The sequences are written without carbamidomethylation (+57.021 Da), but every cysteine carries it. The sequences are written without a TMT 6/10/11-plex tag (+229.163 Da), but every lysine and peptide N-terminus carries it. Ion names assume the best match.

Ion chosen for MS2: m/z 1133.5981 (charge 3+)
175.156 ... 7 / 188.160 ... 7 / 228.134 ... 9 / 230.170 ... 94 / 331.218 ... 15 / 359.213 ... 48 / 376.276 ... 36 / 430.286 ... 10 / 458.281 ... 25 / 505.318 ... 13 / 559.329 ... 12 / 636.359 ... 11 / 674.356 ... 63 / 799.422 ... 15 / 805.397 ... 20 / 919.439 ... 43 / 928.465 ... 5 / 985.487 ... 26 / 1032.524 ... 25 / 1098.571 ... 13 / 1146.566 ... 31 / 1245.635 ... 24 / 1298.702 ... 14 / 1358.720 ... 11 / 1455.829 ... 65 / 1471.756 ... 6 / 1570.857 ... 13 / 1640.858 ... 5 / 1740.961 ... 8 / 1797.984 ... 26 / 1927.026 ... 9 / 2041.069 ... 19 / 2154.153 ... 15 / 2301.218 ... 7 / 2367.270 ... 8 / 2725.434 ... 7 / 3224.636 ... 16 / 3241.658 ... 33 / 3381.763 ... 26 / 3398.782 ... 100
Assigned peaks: 228.134 -> NL internal | 230.170 -> cleaved tag | 331.218 -> a1 | 359.213 -> b1 | 376.276 -> y1 | 430.286 -> a2 | 458.281 -> b2 | 505.318 -> y2 | 559.329 -> b3 | 636.359 -> y3 | 674.356 -> b4 | 799.422 -> y4 | 805.397 -> b5 | 919.439 -> b6 | 928.465 -> y5 | 985.487 -> y6 | 1032.524 -> b7 | 1098.571 -> y7 | 1146.566 -> b8 | 1245.635 -> b9 | 1358.720 -> b10 | 1455.829 -> y8 | 1570.857 -> y9 | 1740.961 -> y11 | 1797.984 -> y12 | 1927.026 -> y13 | 2041.069 -> y14 | 2154.153 -> y15 | 2301.218 -> b17 | 2367.270 -> y17 | 2725.434 -> y20 | 3398.782 -> precursor
Proposed peptide: EVTDMNLNVINEGGIDKLGEYMEK
Assignment confidence: almost certain, 99%
Not ruled out: none
Modified residues: only the fixed ones; Molecular formula: C139[13C]12H247N32[15N]3O48S2; Calculated monoisotopic mass: 3397.7718 Da; Precursor mass error: +0.2 ppm; Bond coverage: 22 of 23; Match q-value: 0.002; Taxon: Homo sapiens; Neutral mass: 3397.772 Da; Stretches of unproven order: G14-I15

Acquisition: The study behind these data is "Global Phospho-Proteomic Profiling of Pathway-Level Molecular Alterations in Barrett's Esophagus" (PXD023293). This one is from Homo sapiens. Experimental condition: material: esophageal biopsy; multiplexed: Barrett's esophagus, paired adjacent normal and non-Barrett's control biopsies. The proteins underwent trypsin digestion. Instrument for these spectra: Q Exactive HF-X. Peaks come from MaxQuant's processed lists, in which most multiply charged fragments are given as 1+.